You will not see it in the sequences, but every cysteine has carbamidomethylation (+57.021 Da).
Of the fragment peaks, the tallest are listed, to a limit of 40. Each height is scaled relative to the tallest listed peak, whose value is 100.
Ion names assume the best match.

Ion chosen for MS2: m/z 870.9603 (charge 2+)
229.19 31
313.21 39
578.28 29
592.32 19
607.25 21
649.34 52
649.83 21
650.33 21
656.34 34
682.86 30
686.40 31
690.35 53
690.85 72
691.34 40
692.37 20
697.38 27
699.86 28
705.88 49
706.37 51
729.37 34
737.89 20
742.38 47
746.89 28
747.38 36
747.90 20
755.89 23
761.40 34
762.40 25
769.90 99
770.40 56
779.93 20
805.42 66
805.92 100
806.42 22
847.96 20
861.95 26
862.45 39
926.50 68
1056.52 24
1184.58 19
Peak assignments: {"y6": 686.40, "b7": 742.38, "b9 +AL": 926.50, "b11++ +EQ": 592.32, "b12++ +N": 649.34, "b13++ +I": 705.88, "b15++ +QA": 805.42, "y3-H2O": 313.21, "b14++ or y14-H2O++": 769.90, "precursor-H2O++": 861.95}
Candidate peptides:
- ALGQKDEALEQNIQAL (prob. 99%)
PTMs: none | Calculated mass: 1739.9054 Da | Error: +0.4 ppm | Intensity explained: 33% | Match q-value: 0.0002 | Organism: Homo sapiens | Precursor neutral mass: 1739.906 Da | Order taken from the database: A1-E7, A8-L9, Q14-A15

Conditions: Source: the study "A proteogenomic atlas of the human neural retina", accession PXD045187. Sampled organism(s): Homo sapiens. Retina homogenised, reduced/alkylated, in-solution digestion with trypsin, chymotrypsin or LysC+AspN; Evosep One C18 (30 samples/day), timsTOF Pro 2, positive mode dda-PASEF. Sample conditions: material: neural retina; clinical group: healthy (no visual impairment). The proteins had been digested by chymotrypsin. Spectrometer: timsTOF Pro 2. MS2 resolution: low (0.5 m/z tolerance).